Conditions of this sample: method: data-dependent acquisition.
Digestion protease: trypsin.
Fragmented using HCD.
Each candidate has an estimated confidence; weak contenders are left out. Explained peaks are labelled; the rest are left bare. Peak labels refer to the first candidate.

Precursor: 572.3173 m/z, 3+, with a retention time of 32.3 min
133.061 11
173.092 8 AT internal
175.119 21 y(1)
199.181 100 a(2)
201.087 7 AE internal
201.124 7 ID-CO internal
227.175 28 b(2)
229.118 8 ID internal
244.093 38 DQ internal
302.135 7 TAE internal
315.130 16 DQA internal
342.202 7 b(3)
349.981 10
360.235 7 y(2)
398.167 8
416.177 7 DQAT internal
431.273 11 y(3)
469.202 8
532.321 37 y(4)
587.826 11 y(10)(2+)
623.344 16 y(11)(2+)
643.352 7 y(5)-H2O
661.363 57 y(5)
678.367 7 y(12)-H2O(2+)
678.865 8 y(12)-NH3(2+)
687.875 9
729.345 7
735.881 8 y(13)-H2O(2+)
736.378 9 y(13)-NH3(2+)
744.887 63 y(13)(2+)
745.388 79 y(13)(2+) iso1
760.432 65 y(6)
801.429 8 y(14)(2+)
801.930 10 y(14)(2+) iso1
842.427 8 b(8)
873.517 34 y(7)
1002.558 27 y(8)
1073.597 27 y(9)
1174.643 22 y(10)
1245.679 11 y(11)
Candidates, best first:
- LIDQATAEIVETAK(cam)R | strong, 90%
Elemental formula: C73H127N21O26; Monoisotopic mass: 1713.9261 Da; Error: +2.3 ppm; Cleavages seen: 14 of 14